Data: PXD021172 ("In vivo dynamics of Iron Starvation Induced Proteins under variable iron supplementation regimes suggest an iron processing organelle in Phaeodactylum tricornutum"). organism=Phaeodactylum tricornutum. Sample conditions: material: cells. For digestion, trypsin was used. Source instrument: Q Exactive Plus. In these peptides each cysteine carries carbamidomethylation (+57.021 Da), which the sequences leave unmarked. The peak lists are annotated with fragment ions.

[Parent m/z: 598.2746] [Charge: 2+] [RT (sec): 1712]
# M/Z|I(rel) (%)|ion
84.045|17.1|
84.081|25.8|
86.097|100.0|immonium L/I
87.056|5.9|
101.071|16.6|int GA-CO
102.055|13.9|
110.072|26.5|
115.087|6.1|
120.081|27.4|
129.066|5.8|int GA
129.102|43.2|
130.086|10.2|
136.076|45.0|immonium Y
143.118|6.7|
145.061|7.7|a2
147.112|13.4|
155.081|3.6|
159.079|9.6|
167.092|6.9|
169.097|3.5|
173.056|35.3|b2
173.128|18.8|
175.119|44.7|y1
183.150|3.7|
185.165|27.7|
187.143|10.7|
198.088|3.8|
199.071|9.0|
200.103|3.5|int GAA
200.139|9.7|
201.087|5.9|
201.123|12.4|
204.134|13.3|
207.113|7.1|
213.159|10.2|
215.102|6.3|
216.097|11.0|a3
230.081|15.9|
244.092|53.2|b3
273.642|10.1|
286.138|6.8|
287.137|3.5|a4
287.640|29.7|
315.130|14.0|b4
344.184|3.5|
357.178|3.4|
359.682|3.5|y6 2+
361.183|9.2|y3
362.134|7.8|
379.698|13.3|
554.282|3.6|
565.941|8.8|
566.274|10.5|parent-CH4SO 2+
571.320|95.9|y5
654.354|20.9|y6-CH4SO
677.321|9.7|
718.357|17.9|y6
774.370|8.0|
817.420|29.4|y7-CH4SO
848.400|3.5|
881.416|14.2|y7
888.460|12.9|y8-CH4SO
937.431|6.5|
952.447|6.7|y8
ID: DGAAYM(+15.99)PIADR
Certainty: confident
Modifications: oxidation on M6
Theoretical neutral mass: 1194.5339 Da
Precursor mass error: +0.6 ppm
Intensity explained: 53%
Cleavages seen: 7 of 10
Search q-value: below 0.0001
Observed mass: 1194.535 Da
Residues the ladder does not order: D1-G2, P7-I8, A9-D10